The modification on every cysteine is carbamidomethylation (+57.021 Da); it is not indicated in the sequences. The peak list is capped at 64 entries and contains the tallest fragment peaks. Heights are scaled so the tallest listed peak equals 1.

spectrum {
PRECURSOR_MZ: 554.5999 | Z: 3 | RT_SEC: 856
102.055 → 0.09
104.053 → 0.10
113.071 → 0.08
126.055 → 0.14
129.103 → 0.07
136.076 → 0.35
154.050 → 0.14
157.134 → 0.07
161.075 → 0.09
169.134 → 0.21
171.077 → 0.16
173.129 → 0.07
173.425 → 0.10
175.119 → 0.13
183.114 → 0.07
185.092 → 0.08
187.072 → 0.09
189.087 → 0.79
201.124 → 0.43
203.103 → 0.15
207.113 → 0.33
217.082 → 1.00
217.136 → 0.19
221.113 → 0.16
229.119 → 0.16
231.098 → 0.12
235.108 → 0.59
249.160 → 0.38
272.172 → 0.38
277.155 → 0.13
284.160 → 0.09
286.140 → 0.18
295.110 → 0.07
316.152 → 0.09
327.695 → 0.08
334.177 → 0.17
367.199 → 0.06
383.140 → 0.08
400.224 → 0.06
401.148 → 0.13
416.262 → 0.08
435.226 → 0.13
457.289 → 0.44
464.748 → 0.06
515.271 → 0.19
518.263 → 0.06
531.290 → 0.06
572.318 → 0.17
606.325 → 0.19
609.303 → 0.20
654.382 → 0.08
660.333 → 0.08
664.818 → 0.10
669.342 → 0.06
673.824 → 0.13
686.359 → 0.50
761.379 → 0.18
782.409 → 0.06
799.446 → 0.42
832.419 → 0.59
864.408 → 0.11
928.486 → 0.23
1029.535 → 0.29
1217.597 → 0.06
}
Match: SEVEGMTELNDGKPR (very high)
Modifications: none
Molecular formula: C67H112N20O27S
Error: +3.1 ppm
Matched intensity: 53%
Bond coverage: 11 of 14
Peptide ends: one end was not made by the enzyme
Stretches of unproven order: S1-E2, G5-M6, G12-K13
Assignments:
175.119 y1 +R
272.172 y2 +P
457.289 y4 +GK
572.318 y5 +D
686.359 y6 +N
799.446 y7 +L
400.224 y7 2+
928.486 y8 +E
464.748 y8 2+
1029.535 y9 +T
515.271 y9 2+
1217.597 y11 +GM
609.303 y11 2+
673.824 y12 2+ +E
217.082 b2 +SE
316.152 b3 +V
664.818 y12-H2O 2+
189.087 a2
187.072 internal EG
201.124 internal EV-CO
203.103 internal TE-CO
229.119 internal EV
231.098 internal TE
286.140 internal VEG
102.055 E immonium
104.053 M immonium

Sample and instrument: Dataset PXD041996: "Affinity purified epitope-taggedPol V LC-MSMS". Origin (species): Arabidopsis thaliana. The proteins underwent trypsin digestion. Instrument: Q Exactive, HCD.